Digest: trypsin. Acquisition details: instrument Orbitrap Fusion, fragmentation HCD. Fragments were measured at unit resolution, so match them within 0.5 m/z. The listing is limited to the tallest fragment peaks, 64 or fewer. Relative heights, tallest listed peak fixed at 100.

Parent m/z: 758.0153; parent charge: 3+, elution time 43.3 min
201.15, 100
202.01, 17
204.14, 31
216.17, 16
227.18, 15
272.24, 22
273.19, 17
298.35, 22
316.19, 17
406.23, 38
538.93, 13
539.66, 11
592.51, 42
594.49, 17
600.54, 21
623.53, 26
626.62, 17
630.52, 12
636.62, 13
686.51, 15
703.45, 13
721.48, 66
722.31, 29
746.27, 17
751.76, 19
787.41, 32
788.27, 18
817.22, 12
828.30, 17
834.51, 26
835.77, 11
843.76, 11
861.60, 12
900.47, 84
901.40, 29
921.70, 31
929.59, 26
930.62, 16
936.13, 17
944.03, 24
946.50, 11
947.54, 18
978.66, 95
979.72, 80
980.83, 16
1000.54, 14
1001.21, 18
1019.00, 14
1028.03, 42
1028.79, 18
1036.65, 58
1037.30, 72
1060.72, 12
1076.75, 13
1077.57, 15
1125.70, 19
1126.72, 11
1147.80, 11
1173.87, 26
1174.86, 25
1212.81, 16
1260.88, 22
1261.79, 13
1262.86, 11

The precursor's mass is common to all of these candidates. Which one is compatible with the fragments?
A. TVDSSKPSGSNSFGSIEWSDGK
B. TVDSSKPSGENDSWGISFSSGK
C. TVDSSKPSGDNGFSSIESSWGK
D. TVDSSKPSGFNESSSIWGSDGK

A.

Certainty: very strong, 99%
Fragment matches: 201.15 b2+, 204.14 y2+, 298.35 b3-H2O+, 316.19 b3+, 406.23 y4+, 592.51 y5+, 703.45 y6-H2O+, 721.48 y6+, 722.31 y6+ 13C, 828.30 y16++, 834.51 y7+, 921.70 y8+, 929.59 b10-NH3+, 930.62 b10-NH3+ 13C, 946.50 b10+, 978.66 y9+, 1036.65 y20++, 1060.72 b11+, 1125.70 y10+, 1126.72 y10+ 13C, 1147.80 b12+, 1212.81 y11+